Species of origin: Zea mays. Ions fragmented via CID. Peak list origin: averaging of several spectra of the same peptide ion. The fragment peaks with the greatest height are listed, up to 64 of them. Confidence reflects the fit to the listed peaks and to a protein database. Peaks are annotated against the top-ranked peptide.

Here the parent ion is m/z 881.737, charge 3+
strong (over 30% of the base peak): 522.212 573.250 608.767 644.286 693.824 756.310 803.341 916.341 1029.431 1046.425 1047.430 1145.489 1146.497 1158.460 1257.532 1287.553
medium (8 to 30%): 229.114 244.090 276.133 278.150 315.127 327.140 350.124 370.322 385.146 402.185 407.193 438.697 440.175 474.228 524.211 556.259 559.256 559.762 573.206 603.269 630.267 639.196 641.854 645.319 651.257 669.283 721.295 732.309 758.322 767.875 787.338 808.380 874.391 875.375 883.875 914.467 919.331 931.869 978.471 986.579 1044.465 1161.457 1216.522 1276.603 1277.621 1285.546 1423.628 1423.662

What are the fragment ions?
y2 (278.150); y3 (407.193); y4 (522.212); y5 (669.283); y6 (756.310); y7 (916.341); y8 (1029.431); y9 (1158.460); y10 (1257.532); b5 (474.228); b6 (603.269); b7 (732.309); b8 (803.341); b9 (874.391); b11 (1046.425); b12 (1145.489); b13 (1216.522); b14 (1287.553); y5-H2O (651.257); int(VE) (229.114); int(AGD) (244.090); int(AAGD) (315.127); int(SFD) (350.124); b12 isotope (1146.497)

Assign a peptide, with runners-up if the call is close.
  PFSAAEEAAGDVAAVVELC[+57.0215]SFDEMK - firm, 99%

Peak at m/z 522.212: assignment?
m/z 522.212 represents y4, namely the last 4 residues (DEMK), charge 1+.

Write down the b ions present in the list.
b5, b6, b7, b8, b9, b11, b12, b13 and b14.

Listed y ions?
y2, y3, y4, y5, y6, y7, y8, y9 and y10.